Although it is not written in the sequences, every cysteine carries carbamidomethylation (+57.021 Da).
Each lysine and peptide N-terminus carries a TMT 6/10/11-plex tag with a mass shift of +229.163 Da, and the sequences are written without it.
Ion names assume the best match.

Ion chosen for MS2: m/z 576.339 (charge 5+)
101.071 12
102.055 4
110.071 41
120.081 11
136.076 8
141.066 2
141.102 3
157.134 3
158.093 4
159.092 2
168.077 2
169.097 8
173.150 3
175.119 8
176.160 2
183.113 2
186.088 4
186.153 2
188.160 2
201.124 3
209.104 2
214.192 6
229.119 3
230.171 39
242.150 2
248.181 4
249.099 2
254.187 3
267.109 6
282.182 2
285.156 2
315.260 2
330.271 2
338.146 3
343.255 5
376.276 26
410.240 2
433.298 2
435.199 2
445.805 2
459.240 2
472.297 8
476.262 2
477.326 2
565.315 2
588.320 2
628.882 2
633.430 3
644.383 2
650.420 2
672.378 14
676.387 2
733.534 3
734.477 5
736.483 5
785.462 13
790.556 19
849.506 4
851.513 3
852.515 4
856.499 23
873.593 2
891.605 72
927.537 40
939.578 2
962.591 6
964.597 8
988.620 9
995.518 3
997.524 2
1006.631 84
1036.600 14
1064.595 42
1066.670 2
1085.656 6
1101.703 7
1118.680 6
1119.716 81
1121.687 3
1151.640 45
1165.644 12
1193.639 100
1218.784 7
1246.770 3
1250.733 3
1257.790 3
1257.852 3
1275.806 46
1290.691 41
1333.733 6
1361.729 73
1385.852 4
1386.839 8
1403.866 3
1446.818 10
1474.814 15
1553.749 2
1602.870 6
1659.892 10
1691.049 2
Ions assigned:
ion	m/z
imm. Q	101.07
imm. E	102.06
imm. H	110.07
internal-PA-CO	141.10
internal-QG-CO	158.09
internal-PA	169.10
internal-QG	186.09
internal-LD-CO	201.12
internal-AH	209.10
internal-LD	229.12
whole tag	230.17
internal-IQ	242.15
internal-HE-H2O	249.10
internal-HE	267.11
internal-PAI	282.18
internal-QGV	285.16
a1	315.26
internal-AHE	338.15
b1	343.26
y1	376.28
internal-PAIQ	410.24
internal-AHEP	435.20
b2	472.30
b9-H2O++	588.32
a4	644.38
b4	672.38
y2	733.53
b5	785.46
y3	790.56
b6	856.50
y4-H2O	873.59
y4	891.61
b7	927.54
y5-H2O	988.62
y5	1006.63
a8	1036.60
b8	1064.60
y6-H2O	1101.70
y6	1119.72
a9	1165.64
b9	1193.64
y7	1218.78
y8-H2O	1257.79
y8	1275.81
b10	1290.69
a11	1333.73
b11	1361.73
y9-H2O	1385.85
y9-NH3	1386.84
y9	1403.87
a12	1446.82
b12	1474.81
b13	1602.87
b14	1659.89
Candidate: LEAELAAHEPAIQGVLDTGKK
Est. probability: 0.99
Modified residues: only the fixed ones
Formula: C120[13C]12H220N29[15N]3O38
Share of listed intensity explained: 83%
Cleavages seen: 19 of 20
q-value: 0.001
Protein: Spectrin alpha chain, non-erythrocytic 1 (SPTAN1, Q13813)
Protein positions: 1809-1829
Taxon: Homo sapiens

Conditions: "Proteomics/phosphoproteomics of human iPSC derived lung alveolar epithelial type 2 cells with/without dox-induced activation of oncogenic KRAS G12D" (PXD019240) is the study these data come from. Sample: Homo sapiens. Experimental condition: strain: iPSC line with NKX2-1 GFP and SFTPC tdTomato reporters; material: iPSC-derived alveolar epithelial type 2 cells; genotype: doxycycline-inducible KRAS G12D in AAVS1; extract: whole proteome; tmt mix: doxycycline vs vehicle. Protein cleavage by trypsin. The experiment used Q Exactive HF-X as its mass spectrometer. Charge deconvolution was applied to those fragments whose charge was readable.